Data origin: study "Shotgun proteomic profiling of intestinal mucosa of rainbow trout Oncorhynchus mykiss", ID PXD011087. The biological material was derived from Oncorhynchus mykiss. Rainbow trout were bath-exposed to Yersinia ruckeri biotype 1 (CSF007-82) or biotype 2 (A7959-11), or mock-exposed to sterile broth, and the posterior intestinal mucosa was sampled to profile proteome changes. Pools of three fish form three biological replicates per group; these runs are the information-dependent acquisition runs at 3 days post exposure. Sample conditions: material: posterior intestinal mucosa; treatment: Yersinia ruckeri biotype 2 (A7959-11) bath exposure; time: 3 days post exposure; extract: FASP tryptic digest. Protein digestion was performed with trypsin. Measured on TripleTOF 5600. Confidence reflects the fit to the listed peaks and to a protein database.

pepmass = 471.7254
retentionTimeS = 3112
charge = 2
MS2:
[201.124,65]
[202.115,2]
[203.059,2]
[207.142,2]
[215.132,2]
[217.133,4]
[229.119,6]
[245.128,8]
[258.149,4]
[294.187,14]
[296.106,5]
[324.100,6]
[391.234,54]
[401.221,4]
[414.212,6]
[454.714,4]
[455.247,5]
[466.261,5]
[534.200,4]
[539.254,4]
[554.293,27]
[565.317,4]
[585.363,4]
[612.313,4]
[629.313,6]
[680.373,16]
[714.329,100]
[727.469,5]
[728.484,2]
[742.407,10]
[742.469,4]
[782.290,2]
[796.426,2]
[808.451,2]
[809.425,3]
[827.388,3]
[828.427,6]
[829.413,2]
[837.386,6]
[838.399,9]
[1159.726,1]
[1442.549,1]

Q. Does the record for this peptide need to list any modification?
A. Yes, specifically carbamidomethylation on C3.

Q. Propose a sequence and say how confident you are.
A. {"DLC[Carbamidomethyl]YPFK": "95%"}

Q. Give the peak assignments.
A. 714.329 y5; 201.124 a2; 391.234 y3; 554.293 y4; 245.128 internal PF; 324.100 internal C[Carbamidomethyl]Y; 229.119 b2; 414.212 y6^2; 296.106 internal C[Carbamidomethyl]Y-28; 217.133 internal PF-28; 534.200 b4-18

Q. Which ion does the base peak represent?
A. The ion observed at m/z 714.329 is y5. It represents the last 5 residues (CYPFK), charge 1+.